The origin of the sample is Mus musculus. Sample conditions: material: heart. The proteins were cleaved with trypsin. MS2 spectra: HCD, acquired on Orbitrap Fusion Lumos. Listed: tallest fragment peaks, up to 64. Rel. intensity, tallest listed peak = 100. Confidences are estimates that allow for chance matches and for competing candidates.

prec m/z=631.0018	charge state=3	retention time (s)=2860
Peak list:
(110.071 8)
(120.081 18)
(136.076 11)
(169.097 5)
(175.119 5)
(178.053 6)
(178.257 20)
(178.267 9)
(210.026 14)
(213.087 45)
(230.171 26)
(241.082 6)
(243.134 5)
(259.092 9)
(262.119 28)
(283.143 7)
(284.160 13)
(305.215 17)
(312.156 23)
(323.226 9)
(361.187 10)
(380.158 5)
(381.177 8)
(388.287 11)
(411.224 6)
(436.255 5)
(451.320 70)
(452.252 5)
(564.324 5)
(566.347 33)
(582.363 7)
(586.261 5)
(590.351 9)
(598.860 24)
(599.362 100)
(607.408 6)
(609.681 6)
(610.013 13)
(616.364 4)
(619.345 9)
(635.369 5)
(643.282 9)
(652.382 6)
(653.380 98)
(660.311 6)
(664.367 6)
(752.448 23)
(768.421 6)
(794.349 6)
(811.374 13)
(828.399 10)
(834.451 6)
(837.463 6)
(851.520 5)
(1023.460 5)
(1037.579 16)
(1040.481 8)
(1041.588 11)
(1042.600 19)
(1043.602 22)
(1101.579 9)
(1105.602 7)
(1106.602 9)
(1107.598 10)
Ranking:
* FNVANGGPAPDVVSDK(+304.21) | high, 99%
Molecular formula: C77[13C]7H132N20[15N]2O27 | Theoretical neutral mass: 1889.9808 Da | Error: +1.5 ppm | Share of listed intensity explained: 44% | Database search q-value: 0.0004 | Measured neutral mass: 1889.984 Da | Order not shown by the fragments: F1-N2, A4-G7, P8-A9, P10-D11
Peak identities: y3 653.380 | y1 451.320 | y2 566.347 | b2 262.119 | y4 752.448 | internal PDV 312.156 | immonium F 120.081 | whole tag 305.215 | b9-NH3 811.374 | b3 361.187 | b9 828.399 | b7-NH3 643.282 | b11 1040.481 | internal PAPD 381.177 | internal GGPA 283.143 | b7 660.311 | internal PDVV 411.224 | y11-H2O^2 664.367 | y5 851.520 | b6-NH3 586.261 | y3-H2O 635.369 | b11-NH3 1023.460